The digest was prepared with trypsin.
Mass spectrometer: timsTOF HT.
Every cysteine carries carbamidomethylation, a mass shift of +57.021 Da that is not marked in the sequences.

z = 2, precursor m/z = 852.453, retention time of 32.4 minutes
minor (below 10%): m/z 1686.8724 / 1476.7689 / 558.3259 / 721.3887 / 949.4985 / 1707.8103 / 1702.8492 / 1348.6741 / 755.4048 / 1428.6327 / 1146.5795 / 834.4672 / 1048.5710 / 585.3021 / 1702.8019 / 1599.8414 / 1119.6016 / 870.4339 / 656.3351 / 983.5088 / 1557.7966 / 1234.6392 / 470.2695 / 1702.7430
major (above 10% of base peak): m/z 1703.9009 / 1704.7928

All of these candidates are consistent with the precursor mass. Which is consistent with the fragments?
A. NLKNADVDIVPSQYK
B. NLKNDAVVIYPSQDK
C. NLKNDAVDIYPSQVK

C, peptide NLKNDAVDIYPSQVK. How many b and y ions does each candidate match? 13 for A, 11 for B and 17 for C.

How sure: 99%
Fragment ions: 558.3259 y5, 721.3887 y6, 834.4672 y7, 949.4985 y8, 1048.5710 y9, 1119.6016 y10, 1234.6392 y11, 1348.6741 y12, 1476.7689 y13, 470.2695 b4, 585.3021 b5, 656.3351 b6, 755.4048 b7, 870.4339 b8, 983.5088 b9, 1146.5795 b10, 1557.7966 b14, 1703.9009 p